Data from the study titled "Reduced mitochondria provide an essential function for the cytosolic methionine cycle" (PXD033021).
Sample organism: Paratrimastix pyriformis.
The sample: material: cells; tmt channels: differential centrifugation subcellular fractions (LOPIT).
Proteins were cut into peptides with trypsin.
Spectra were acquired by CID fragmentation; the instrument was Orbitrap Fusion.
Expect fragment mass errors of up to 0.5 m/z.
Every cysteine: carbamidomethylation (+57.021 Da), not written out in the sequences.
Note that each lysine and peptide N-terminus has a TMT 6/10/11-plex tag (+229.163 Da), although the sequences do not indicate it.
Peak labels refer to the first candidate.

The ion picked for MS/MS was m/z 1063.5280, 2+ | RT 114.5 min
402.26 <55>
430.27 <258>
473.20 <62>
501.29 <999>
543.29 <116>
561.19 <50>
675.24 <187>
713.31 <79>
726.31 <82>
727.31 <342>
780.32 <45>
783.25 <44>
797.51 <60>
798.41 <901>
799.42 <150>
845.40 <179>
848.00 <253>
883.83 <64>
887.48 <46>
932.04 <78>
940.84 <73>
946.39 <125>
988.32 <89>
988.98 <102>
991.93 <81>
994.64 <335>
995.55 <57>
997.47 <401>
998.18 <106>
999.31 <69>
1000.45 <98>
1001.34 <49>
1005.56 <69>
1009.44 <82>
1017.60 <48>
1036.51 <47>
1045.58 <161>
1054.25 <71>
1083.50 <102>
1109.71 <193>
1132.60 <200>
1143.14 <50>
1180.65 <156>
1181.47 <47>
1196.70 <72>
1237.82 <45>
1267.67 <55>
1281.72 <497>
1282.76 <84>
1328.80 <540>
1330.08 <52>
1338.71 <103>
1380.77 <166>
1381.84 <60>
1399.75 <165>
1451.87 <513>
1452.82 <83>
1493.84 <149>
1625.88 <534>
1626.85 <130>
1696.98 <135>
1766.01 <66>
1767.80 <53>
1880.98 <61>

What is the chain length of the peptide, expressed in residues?
The peptide is 19 residues long.

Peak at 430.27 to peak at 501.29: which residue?
The residue matching the gap of 71.02 is alanine (A), residue mass 71.04.

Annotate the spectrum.
  561.19 y5
  675.24 y6 +N
  845.40 y8 +GL
  946.39 y9 +T
  1017.60 y10 +A
  1132.60 y11 +D
  1328.80 y13 +PV
  1399.75 y14 +A
  1625.88 y16 +PE
  1696.98 y17 +A
  1767.80 y18 +A
  430.27 b2 +EA
  501.29 b3 +A
  727.31 b5 +PE
  798.41 b6 +A
  994.64 b8 +PV
  1109.71 b9 +D
  1180.65 b10 +A
  1281.72 b11 +T
  1338.71 b12 +G
  1451.87 b13 +L
  1766.01 b16 +NEA
  1880.98 b17 +D
  543.29 y5-H2O
  1000.45 y10-NH3
  780.32 b6-H2O
  402.26 a2
  473.20 a3
  799.42 b6 iso1
  995.55 b8 iso1
  1001.34 y10-NH3 iso1
  1181.47 b10 iso1
  1282.76 b11 iso1
  1452.82 b13 iso1
  1626.85 y16 iso1

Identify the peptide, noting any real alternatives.
EAAPEAPVDATGLNEADIN
Probability: 99%

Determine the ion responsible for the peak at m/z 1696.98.
m/z 1696.98 is labelled y17, which refers to the last 17 residues (APEAPVDATGLNEADIN), charge 1+.